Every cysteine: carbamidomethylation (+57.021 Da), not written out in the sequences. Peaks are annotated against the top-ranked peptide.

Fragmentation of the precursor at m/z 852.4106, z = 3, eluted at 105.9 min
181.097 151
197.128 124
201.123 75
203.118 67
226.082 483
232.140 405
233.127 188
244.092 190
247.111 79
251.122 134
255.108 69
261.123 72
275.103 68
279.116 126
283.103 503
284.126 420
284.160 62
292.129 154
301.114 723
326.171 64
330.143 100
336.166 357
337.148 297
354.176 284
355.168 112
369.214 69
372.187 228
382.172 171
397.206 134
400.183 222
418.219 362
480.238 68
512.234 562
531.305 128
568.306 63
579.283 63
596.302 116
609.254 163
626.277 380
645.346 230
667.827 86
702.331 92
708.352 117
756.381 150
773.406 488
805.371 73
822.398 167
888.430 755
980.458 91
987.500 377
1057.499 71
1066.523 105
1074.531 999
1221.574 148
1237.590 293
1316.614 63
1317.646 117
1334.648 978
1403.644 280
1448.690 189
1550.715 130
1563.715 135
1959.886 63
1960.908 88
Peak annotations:
232.140: y2
418.219: y3
531.305: y4
645.346: y5
773.406: y6
888.430: y7
987.500: y8
1074.531: y9
1237.590: y10
1334.648: y11
667.827: y11^2+
1448.690: y12
1563.715: y13
980.458: y17^2+
244.092: b2
301.114: b3
400.183: b4
596.302: b6
1221.574: b12
756.381: y6-NH3
1057.499: y9-NH3
226.082: b2-H2O
283.103: b3-H2O
382.172: b4-H2O
1550.715: b15-H2O
372.187: a4
568.306: a6
197.128: internal VP
233.127: internal PY-CO
261.123: internal PY
284.126: internal PAD
397.206: internal PADL
512.234: internal PADLD
626.277: internal PADLDN
Top candidate: ENGVPVPADLDNPYSVDQNLWGR
Assignment confidence: secure, 99%
Not ruled out: none found
Calculated monoisotopic mass: 2554.2088 Da
Mass error: +0.4 ppm
Intensity explained: 74%
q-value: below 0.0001
Source protein: Argininosuccinate synthase (argG, Q8CWZ0)
Protein positions: 159-181
Measured neutral mass: 2554.210 Da
Order taken from the database: E1-N2, P5-V6, P7-L10, G22-R23

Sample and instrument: Organism of origin: Streptococcus mutans serotype C. The sample: material: cytoplasmic membrane; medium: Terleckyj defined medium; genotype: wild type. Proteolysis was carried out with trypsin. Acquisition was done on Q Exactive HF.